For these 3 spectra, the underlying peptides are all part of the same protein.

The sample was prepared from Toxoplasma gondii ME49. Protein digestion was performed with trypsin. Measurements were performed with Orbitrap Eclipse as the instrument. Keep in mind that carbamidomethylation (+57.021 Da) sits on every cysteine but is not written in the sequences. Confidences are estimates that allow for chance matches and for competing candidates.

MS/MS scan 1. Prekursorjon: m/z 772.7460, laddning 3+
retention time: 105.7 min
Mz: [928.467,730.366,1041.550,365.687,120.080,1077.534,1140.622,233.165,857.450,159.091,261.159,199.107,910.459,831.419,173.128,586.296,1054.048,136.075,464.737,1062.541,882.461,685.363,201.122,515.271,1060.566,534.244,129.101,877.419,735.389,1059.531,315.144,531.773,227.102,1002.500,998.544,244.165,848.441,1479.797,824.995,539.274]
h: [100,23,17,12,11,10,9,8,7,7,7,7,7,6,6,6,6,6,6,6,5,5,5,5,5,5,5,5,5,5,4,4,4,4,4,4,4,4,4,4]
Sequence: SIWQAVYTAGVVLPTPVAQCR (prob. 0.99)
Assigned peaks: 534.244 -> y4, 730.366 -> y6, 365.687 -> y6 2+, 831.419 -> y7, 928.467 -> y8, 464.737 -> y8 2+, 1041.550 -> y9, 1140.622 -> y10, 201.122 -> b2, 586.296 -> b5, 685.363 -> b6, 848.441 -> b7, 1077.534 -> b10, 910.459 -> y8-H2O, 857.450 -> y16-NH3 2+, 1002.500 -> b9-H2O, 1059.531 -> b10-H2O, 173.128 -> a2, 199.107 -> internal PT, 315.144 -> internal WQ, 136.075 -> imm Y, 159.091 -> imm W

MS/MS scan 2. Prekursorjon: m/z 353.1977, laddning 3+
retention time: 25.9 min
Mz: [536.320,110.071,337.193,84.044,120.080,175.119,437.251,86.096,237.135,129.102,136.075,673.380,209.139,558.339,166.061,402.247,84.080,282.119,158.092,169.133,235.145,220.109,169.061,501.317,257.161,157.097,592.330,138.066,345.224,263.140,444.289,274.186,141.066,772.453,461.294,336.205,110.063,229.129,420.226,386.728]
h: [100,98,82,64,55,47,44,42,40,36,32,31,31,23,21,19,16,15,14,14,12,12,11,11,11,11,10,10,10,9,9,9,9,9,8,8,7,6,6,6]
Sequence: EGVVHVYVR (prob. 0.99)
Assigned peaks: 175.119 -> y1, 274.186 -> y2, 437.251 -> y3, 536.320 -> y4, 673.380 -> y5, 337.193 -> y5 2+, 772.453 -> y6, 386.728 -> y6 2+, 158.092 -> y1-NH3, 257.161 -> y2-NH3, 420.226 -> y3-NH3, 169.061 -> b2-H2O, 129.102 -> internal GV-CO, 157.097 -> internal GV, 209.139 -> internal VH-CO, 235.145 -> internal VY-CO, 237.135 -> internal VH, 263.140 -> internal VY, 336.205 -> internal VVH, 84.044 -> imm E-H2O, 110.071 -> imm H, 136.075 -> imm Y

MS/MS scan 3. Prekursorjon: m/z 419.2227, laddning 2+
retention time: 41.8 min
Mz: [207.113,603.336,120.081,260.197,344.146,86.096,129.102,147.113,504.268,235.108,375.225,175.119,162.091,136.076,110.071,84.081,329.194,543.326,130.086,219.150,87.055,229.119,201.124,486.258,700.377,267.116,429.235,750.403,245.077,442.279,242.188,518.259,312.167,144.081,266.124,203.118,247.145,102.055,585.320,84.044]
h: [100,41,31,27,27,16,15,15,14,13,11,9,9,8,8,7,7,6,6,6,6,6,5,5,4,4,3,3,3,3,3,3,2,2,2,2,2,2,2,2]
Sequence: SFVEDLK (prob. 0.99)
Assigned peaks: 147.113 -> y1, 260.197 -> y2, 375.225 -> y3, 504.268 -> y4, 603.336 -> y5, 750.403 -> y6, 235.108 -> b2, 129.102 -> y1-H2O, 130.086 -> y1-NH3, 242.188 -> y2-H2O, 486.258 -> y4-H2O, 585.320 -> y5-H2O, 207.113 -> a2, 201.124 -> internal VE-CO, 219.150 -> internal FV-CO, 229.119 -> internal VE, 245.077 -> internal ED, 247.145 -> internal FV, 344.146 -> internal VED, 84.044 -> imm E-H2O, 84.081 -> imm K-NH3, 86.096 -> imm L/I, 102.055 -> imm E, 120.081 -> imm F

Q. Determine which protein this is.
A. Glycylpeptide N-tetradecanoyltransferase (TGME49_209160, A0A125YVL2).

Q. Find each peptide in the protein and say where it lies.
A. SIWQAVYTAGVVLPTPVAQCR (242-262), EGVVHVYVR (346-354), SFVEDLK (427-433).

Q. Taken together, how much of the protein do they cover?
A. The peptides include 37 of the 463 residues of the protein (8%).